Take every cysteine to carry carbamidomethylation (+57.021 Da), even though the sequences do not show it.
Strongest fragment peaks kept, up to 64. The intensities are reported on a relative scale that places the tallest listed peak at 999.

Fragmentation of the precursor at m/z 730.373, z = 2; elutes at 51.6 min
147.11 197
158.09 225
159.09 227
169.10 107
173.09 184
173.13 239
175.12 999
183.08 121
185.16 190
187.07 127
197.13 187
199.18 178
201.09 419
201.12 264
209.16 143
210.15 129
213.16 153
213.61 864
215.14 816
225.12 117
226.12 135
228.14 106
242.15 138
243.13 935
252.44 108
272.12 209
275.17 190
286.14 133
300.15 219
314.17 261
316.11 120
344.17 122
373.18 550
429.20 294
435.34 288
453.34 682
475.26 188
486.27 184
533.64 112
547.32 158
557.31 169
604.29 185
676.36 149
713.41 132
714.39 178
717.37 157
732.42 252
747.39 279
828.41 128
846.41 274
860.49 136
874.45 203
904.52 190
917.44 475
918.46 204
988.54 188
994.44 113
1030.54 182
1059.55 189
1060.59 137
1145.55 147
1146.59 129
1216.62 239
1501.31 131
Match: LEADLAELEAEGAK at M+1
Conf.: 90%
Other candidates: none found
PTMs: none
Chemical formula: C62H103N15O25
Calculated mass: 1457.7250 Da
Matched intensity: 35%
Backbone bonds with an ion: 10 of 13
Neutral mass: 1458.731 Da (M+1 peak)
Order not shown by the fragments: L1-E2, A10-E11, G12-A13
Explained peaks: 147.11: y1, 201.12: y2-NH3, 215.14: a2, 225.12: b2-H2O, 243.13: b2, 275.17: y3, 300.15: internal ADL, 314.17: b3, 316.11: internal EAD, 429.20: b4, 475.26: y5, 604.29: y6, 717.37: y7, 828.41: y8-H2O, 846.41: y8, 917.44: y9, 1030.54: y10, 1145.55: y11, 1216.62: y12

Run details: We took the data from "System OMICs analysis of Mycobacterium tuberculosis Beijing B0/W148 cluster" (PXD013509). Sample source (organism): Mycobacterium tuberculosis. Digestion: trypsin. Tandem mass spectra were obtained on Q Exactive.